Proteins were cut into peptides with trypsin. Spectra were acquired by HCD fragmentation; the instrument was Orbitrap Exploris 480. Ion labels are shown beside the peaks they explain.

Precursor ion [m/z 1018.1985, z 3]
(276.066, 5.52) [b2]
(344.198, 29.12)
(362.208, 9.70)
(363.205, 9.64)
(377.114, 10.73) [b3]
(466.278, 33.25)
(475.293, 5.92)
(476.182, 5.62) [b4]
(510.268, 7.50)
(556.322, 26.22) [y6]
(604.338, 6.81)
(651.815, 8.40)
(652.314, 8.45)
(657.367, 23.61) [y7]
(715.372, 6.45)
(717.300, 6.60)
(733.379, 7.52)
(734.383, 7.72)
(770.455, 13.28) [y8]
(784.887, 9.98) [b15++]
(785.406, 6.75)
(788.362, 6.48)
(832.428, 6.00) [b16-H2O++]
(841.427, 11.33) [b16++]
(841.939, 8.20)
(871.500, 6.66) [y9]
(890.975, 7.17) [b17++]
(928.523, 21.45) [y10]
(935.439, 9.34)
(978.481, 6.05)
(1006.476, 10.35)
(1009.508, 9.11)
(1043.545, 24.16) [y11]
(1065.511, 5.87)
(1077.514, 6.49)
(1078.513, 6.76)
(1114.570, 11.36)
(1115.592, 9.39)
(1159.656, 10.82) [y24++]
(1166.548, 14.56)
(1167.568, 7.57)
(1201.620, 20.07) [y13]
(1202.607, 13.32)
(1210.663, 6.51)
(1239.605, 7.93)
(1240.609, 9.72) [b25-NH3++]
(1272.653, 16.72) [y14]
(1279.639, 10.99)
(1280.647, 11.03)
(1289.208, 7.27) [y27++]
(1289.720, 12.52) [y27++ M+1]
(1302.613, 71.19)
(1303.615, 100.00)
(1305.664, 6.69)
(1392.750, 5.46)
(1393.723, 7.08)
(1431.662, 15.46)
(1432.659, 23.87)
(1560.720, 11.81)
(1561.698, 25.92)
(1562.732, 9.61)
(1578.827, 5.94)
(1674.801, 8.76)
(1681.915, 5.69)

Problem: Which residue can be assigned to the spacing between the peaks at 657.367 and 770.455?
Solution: The separation is 113.088, consistent with leucine or isoleucine (L/I) at residue mass 113.084.

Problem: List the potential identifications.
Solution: C(+57.02)DTVGTTPEGRPLLALVASADGTLTPAAAAR
Reliability: 99%
Other possibilities: none in contention
Another precursor seems to contribute: FTLLEEPQAAFYDYTAR, 2+, precursor 1017.99. Ions: b3 at 362.208, b4 at 475.293, y4 at 510.268, b5 at 604.338, b6 at 733.379, y6 at 788.362, y11 at 1302.613, y12 at 1431.662